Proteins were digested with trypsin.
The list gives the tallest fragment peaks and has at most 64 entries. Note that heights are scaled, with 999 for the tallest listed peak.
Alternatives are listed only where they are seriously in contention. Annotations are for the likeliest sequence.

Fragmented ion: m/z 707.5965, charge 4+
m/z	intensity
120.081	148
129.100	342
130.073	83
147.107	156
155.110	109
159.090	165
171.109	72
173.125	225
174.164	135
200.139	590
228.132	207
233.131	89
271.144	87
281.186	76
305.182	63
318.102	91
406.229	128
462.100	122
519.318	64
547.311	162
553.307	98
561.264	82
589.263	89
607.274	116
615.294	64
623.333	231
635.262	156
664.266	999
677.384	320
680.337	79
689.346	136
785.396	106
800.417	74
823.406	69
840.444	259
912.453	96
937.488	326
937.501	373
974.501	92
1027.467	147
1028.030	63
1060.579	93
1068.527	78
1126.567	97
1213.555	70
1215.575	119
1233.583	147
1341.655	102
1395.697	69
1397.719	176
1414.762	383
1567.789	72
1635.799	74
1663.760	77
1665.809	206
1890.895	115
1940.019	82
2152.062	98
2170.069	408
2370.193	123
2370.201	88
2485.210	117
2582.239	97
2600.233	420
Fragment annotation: 120.081 (imm(F)); 200.139 (a(2)); 228.132 (b(2)); 305.182 (y(3)); 406.229 (y(4)); 519.318 (y(5)); 607.274 (b(15) 3+); 677.384 (y(7)); 785.396 (y(14) 2+); 823.406 (y(8)-NH3); 840.444 (y(8)); 937.501 (y(9)); 1028.030 (y(18) 2+); 1395.697 (y(13)-H2O); 1890.895 (b(16)); 1940.019 (y(17)); 2152.062 (y(19)-H2O); 2170.069 (y(19)); 2370.193 (y(21)); 2485.210 (y(22)); 2582.239 (y(23)-H2O); 2600.233 (y(23))
Likeliest peptide: NLDDSIDDEKLREEFAPYGTITSAK
Confidence: confident
Not ruled out: none close
Formula: C122H191N31O46
Calculated monoisotopic mass: 2826.3559 Da
Matched intensity: 39%
Bonds covered: 14 of 24
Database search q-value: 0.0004
Precursor neutral mass: 2826.357 Da